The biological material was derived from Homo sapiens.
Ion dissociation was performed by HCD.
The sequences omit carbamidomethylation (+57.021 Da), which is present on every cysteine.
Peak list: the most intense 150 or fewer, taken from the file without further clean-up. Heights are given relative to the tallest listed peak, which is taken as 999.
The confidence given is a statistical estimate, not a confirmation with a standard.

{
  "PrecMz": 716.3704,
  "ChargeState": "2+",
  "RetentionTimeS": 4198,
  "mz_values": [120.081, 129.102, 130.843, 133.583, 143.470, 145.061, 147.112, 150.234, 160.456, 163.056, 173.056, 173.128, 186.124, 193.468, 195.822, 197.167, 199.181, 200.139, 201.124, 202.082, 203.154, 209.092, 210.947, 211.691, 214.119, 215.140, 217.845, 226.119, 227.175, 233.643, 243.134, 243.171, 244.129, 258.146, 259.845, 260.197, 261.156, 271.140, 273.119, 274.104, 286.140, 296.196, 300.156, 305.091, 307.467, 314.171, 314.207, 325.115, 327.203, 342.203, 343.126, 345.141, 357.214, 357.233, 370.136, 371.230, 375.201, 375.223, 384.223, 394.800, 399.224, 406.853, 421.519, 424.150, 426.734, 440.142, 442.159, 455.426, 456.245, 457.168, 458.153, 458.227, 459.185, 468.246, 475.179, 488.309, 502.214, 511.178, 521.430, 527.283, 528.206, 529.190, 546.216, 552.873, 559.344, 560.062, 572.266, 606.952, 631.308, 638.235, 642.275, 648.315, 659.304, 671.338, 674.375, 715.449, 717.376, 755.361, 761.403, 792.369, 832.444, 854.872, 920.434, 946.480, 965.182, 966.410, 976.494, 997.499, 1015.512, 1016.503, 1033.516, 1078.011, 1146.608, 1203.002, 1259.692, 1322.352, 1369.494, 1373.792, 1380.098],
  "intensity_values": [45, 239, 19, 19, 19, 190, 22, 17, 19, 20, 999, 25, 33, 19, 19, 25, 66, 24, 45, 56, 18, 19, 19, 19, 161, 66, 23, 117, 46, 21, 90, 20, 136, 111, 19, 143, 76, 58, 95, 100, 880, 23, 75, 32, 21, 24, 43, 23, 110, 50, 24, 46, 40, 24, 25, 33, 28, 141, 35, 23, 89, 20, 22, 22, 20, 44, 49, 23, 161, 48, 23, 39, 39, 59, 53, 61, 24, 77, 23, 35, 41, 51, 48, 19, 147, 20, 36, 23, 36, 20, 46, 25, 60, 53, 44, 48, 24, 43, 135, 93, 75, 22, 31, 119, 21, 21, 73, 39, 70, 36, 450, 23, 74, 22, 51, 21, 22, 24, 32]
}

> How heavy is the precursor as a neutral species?
The calculation (m/z − 1.00728) × 2 returns 1430.726 Da.

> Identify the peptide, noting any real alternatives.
{"(+43.01)-ELISNASDALDKI": "confident, 99%"}

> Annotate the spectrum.
b1 (173.056) | b2 (286.140) | y10 (1033.516) | a1 (145.061) | y5 (559.344) | y2 (260.197) | y3 (375.223) | DK internal (244.129) | y7 (761.403) | y9 (946.480) | a2 (258.146) | ASD internal (274.104) | SNA internal (273.119) | b3 (399.224) | y8 (832.444) | DAL internal (300.156) | y11 (1146.608) | y10-H2O (1015.512) | LI-CO internal (199.181) | y4 (488.309) | b4-H2O (468.246) | SN internal (202.082) | b6 (671.338) | y12 (1259.692) | LI internal (227.175) | ASDA internal (345.141) | IS internal (201.124) | y6 (674.375) | LIS internal (314.207) | y3-H2O (357.214) | a3 (371.230) | IS-CO internal (173.128) | LIS-H2O internal (296.196) | y2-NH3 (243.171)

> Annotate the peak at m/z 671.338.
The ion observed at m/z 671.338 is b6. It represents the first 6 residues (ELISNA), charge 1+.

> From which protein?
Endoplasmin (HSP90B1, P14625), residues 103 to 115 (not unique: other genes encoding it, 4).

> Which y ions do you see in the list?
y2, y3, y4, y5, y6, y7, y8, y9, y10, y11 and y12.